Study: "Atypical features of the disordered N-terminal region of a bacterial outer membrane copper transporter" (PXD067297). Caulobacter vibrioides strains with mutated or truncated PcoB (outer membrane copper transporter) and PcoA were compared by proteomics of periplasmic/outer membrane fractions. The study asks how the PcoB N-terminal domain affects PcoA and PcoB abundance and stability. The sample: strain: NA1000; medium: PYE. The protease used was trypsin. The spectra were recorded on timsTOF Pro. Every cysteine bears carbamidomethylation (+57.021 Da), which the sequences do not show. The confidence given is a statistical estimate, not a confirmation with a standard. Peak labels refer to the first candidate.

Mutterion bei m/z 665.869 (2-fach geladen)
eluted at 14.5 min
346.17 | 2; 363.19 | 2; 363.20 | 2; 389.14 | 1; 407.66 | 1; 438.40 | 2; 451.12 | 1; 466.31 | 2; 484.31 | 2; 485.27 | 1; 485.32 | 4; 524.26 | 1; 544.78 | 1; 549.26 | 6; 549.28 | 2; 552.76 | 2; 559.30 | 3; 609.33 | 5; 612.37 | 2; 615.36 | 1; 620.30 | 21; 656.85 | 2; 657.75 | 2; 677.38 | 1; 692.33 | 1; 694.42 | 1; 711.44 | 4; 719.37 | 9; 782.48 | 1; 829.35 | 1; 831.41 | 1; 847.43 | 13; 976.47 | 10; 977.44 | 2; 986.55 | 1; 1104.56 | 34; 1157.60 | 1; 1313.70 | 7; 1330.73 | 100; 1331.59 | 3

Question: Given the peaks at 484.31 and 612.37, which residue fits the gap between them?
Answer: The two peaks differ by 128.06; this matches glutamine (Q), residue mass 128.06.

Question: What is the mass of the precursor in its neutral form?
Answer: 1329.723 Da, obtained as 2 × (m/z − 1.00728).

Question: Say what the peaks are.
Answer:
363.20: y3 +TSR
549.26: y5 +GE
620.30: y6 +A
719.37: y7 +V
847.43: y8 +Q
976.47: y9 +E
1104.56: y10 +K
609.33: y11(2+) +L
484.31: b4
612.37: b5 +Q
711.44: b6 +V
782.48: b7 +A
346.17: y3-NH3
466.31: b4-H2O
694.42: b6-NH3
1330.73: parent
485.27: internal KEQV

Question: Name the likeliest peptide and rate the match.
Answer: ILKEQVAGETSR 99%

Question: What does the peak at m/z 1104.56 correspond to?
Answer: The ion y10 gives the peak at m/z 1104.56; it corresponds to the last 10 residues (KEQVAGETSR), charge 1+.

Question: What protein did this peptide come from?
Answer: histidine kinase (CCNA_02967, A0A0H3CBZ2), residues 339 to 350.

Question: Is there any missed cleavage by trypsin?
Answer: It contains 1, located after K3.

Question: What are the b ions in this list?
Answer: b4, b5, b6 and b7.